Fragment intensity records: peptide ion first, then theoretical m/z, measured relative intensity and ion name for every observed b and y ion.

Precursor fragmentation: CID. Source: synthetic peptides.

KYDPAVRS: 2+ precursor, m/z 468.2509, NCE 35
292.166 (6) = b2
361.219 (2) = y3
407.193 (51) = b3
415.730 (6) = b7 2+
529.309 (100) = y5
644.336 (29) = y6
674.351 (1) = b6
807.400 (39) = y7

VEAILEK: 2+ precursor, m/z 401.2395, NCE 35
229.118 (39) = b2
276.155 (1) = y2
300.155 (6) = b3
389.239 (6) = y3
413.239 (1) = b4
502.324 (6) = y4
573.361 (100) = y5
655.366 (1) = b6
702.403 (16) = y6

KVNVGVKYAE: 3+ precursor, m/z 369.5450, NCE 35
148.060 (14) = y1
219.098 (2) = y2
221.145 (2) = b4 2+
249.655 (35) = b5 2+
299.190 (9) = b6 2+
305.166 (5) = y5 2+
333.676 (12) = y6 2+
342.214 (14) = b3
363.237 (40) = b7 2+
382.161 (2) = y3
383.211 (4) = y7 2+
441.282 (21) = b4
444.769 (9) = b8 2+
480.287 (100) = b9 2+
489.766 (8) = y9 2+
498.303 (25) = b5
510.256 (20) = y4
597.372 (17) = b6
609.324 (17) = y5
666.346 (5) = y6

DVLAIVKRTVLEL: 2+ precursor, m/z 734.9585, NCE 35
215.103 (13) = b2
261.145 (2) = y2
328.187 (44) = b3
370.239 (1) = b7 2+
374.229 (4) = y3
399.224 (63) = b4
448.290 (2) = b8 2+
473.297 (1) = y4
479.308 (5) = y8 2+
498.814 (8) = b9 2+
512.308 (28) = b5
535.850 (14) = y9 2+
548.348 (5) = b10 2+
571.369 (27) = y10 2+
574.345 (2) = y5
604.890 (16) = b11 2+
611.376 (15) = b6
627.911 (53) = y11 2+
669.411 (79) = b12 2+
677.445 (57) = y12 2+
730.446 (2) = y6
858.541 (64) = y7
895.572 (13) = b8
957.609 (100) = y8
996.620 (8) = b9
1070.693 (49) = y9
1095.688 (24) = b10
1141.730 (32) = y10
1208.772 (10) = b11
1254.814 (7) = y11

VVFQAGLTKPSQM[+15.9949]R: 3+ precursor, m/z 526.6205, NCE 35
199.144 (6) = b2
317.652 (3) = y5 2+
346.213 (1) = b3
432.224 (2) = y7 2+
472.782 (5) = b9 2+
474.271 (1) = b4
517.277 (9) = y9 2+
545.308 (2) = b5
552.795 (3) = y10 2+
616.824 (7) = y11 2+
634.298 (7) = y5
690.359 (100) = y12 2+
739.893 (4) = y13 2+
816.461 (2) = b8

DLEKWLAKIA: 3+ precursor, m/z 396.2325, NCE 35
201.639 (41) = y4 2+
203.139 (1) = y2
229.118 (19) = b2
258.181 (7) = y5 2+
331.234 (3) = y3
336.671 (4) = b5 2+
351.221 (4) = y6 2+
358.161 (6) = b3
402.271 (19) = y4
415.268 (8) = y7 2+
428.732 (1) = b7 2+
479.790 (100) = y8 2+
486.256 (1) = b4
515.355 (6) = y5
536.332 (1) = y9 2+
549.321 (4) = b9 2+
672.335 (5) = b5
701.434 (1) = y6

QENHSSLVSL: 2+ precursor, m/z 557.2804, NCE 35
219.134 (52) = y2
318.202 (6) = y3
398.683 (4) = b7 2+
431.286 (2) = y4
448.217 (30) = b8 2+
491.733 (50) = b9 2+
683.274 (2) = b6
796.358 (18) = b7
895.427 (100) = b8
982.459 (3) = b9

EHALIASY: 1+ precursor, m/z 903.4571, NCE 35
267.109 (5) = b2
338.146 (22) = b3
340.150 (2) = y3
451.230 (40) = b4
453.234 (2) = y4
564.314 (93) = b5
566.318 (5) = y5
635.351 (100) = b6
637.356 (7) = y6
722.383 (83) = b7
774.414 (3) = y7

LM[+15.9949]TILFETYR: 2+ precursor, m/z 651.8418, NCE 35
261.127 (20) = b2
338.182 (10) = y2
362.174 (16) = b3
439.230 (17) = y3
475.258 (22) = b4
521.782 (2) = y8 2+
568.273 (24) = y4
588.343 (14) = b5
595.300 (11) = y9 2+
715.341 (73) = y5
735.411 (10) = b6
828.425 (89) = y6
864.454 (6) = b7
941.509 (25) = y7
965.501 (4) = b8
1042.557 (100) = y8
1128.565 (3) = b9
1189.592 (1) = y9

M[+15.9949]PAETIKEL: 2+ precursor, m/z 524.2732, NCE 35
245.095 (29) = b2
251.665 (7) = y4 2+
261.145 (12) = y2
316.133 (45) = b3
389.239 (36) = y3
394.205 (2) = b7 2+
445.175 (31) = b4
450.755 (12) = y8 2+
458.726 (100) = b8 2+
502.324 (29) = y4
546.223 (7) = b5
603.371 (31) = y5
659.307 (43) = b6
732.414 (69) = y6
787.402 (36) = b7
803.451 (38) = y7
900.504 (10) = y8
916.444 (10) = b8

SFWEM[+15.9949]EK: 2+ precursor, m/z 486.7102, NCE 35
235.108 (23) = b2
369.660 (16) = y5 2+
421.187 (5) = b3
423.191 (4) = y3
443.194 (5) = y6 2+
550.230 (2) = b4
552.233 (13) = y4
738.313 (100) = y5
826.308 (2) = b6

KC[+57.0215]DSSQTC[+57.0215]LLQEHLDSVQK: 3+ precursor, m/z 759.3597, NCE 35
246.100 (3) = b4 2+
275.171 (4) = y2
288.653 (1) = y5 2+
289.133 (4) = b2
345.195 (3) = y6 2+
353.645 (3) = b6 2+
374.240 (3) = y3
404.160 (7) = b3
413.725 (6) = y7 2+
461.272 (24) = y4
478.246 (4) = y8 2+
484.184 (7) = b8 2+
491.192 (4) = b4
540.726 (3) = b9 2+
542.275 (7) = y9 2+
576.299 (17) = y5
578.224 (3) = b5
597.268 (6) = b10 2+
598.817 (6) = y10 2+
655.359 (10) = y11 2+
661.297 (10) = b11 2+
689.383 (22) = y6
706.282 (21) = b6
725.819 (18) = b12 2+
735.375 (19) = y12 2+
785.898 (15) = y13 2+
794.348 (12) = b13 2+
807.330 (6) = b7
826.442 (25) = y7
849.928 (3) = y14 2+
850.890 (7) = b14 2+
893.444 (11) = y15 2+
908.404 (54) = b15 2+
936.960 (44) = y16 2+
951.920 (19) = b16 2+
955.484 (25) = y8
967.361 (14) = b8
994.473 (44) = y17 2+
1001.454 (26) = b17 2+
1065.483 (76) = b18 2+
1074.488 (100) = y18 2+
1080.445 (15) = b9
1083.543 (17) = y9
1193.529 (12) = b10
1196.627 (11) = y10
1309.711 (1) = y11
1321.588 (3) = b11
1450.630 (7) = b12
1469.742 (3) = y12